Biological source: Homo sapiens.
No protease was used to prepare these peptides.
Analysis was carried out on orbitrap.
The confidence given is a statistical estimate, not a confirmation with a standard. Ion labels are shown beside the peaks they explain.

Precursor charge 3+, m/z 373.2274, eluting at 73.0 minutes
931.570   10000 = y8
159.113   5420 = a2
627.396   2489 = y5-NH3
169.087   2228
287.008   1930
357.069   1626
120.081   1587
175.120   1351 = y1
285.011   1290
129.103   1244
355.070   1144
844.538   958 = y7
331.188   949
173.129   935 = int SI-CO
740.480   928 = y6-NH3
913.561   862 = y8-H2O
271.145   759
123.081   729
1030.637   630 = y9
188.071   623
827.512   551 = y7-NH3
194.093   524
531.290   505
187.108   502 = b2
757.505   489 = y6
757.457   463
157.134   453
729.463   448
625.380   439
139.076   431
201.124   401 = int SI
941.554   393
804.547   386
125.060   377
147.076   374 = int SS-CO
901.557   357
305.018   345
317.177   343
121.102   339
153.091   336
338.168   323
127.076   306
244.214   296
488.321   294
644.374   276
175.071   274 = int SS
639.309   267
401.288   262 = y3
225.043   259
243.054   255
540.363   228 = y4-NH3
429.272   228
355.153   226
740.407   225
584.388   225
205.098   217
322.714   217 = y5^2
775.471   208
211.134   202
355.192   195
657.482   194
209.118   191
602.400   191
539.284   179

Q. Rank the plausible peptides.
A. SVSSISRILR
Est. probability: 99%

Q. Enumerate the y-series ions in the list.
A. y1, y3, y5, y6, y7, y8 and y9.

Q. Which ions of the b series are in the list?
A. b2.